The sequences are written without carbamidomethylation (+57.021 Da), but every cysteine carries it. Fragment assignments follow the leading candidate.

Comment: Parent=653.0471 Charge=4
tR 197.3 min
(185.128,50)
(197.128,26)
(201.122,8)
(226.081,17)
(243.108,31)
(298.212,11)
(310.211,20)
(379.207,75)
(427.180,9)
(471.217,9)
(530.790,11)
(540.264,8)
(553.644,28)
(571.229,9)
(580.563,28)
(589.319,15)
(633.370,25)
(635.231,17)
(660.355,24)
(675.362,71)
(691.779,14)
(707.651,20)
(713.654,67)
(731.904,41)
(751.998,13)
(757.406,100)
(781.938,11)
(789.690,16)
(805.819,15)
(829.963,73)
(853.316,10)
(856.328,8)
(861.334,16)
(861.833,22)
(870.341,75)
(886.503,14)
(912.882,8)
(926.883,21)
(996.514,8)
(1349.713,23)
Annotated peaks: 589.319 = y5, 660.355 = y6 +A, 757.406 = y7 +P, 379.207 = y7++, 713.654 = y19+++, 751.998 = y20+++ +D, 789.690 = y21+++ +I, 243.108 = b2 +NQ, 471.217 = b4 +ID, 805.819 = b14++, 870.341 = b15++ +E, 926.883 = b16++ +L, 201.122 = y2-NH3, 226.081 = b2-NH3, 861.334 = b15-H2O++, 861.833 = b15-NH3++, 185.128 = int LA, 427.180 = int PAEE, 540.264 = int PAEEL
Top candidate: NQIDPGDGEDRDLFELPAEELAK + a potassium ion in place of a proton (+37.956 Da) (site open) [0.40] / other [0.60]

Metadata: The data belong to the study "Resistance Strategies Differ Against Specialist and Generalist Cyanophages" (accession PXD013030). Experimental condition: organism: Synechococcus; treatment: cyanophage infection. The digest was prepared with trypsin. For these measurements the instrument was Q Exactive and fragmentation was done by HCD.